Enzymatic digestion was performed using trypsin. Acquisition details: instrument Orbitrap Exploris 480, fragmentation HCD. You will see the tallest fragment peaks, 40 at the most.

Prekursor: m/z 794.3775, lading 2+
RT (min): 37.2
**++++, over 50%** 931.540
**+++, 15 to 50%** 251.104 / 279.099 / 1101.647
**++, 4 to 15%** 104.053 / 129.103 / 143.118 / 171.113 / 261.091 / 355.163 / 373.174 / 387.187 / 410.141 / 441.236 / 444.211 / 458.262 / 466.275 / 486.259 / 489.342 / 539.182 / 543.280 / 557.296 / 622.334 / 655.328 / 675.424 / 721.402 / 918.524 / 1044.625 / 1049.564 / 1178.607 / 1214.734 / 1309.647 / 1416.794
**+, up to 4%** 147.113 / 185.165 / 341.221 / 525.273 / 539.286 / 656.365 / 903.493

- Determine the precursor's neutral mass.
  Multiplying (m/z − 1.00728) by 2 gives a neutral mass of 1586.740 Da.

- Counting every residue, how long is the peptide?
  12 residues long.

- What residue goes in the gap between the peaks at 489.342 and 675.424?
  The residue matching the gap of 186.082 is tryptophan (W), residue mass 186.079.

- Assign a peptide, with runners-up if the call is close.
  {"DYMEMGWWTLKK": "near certain, 99%"}

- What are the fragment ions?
  104.053 [imm M], 129.103 [y1-H2O], 147.113 [y1], 251.104 [a2], 261.091 [b2-H2O], 279.099 [b2], 410.141 [b3], 489.342 [y4], 539.182 [b4], 655.328 [y10 2+], 675.424 [y5], 918.524 [y7], 1049.564 [y8], 1178.607 [y9], 1309.647 [y10]
Likely co-fragmented peptide: AVSDLGLPLVQYGVR (2+), giving 171.113 [b2], 373.174 [b4], 486.259 [b5], 543.280 [b6], 622.334 [y5], 656.365 [b7], 721.402 [y6], 931.540 [y8], 1044.625 [y9], 1101.647 [y10], 1214.734 [y11], 1416.794 [y13]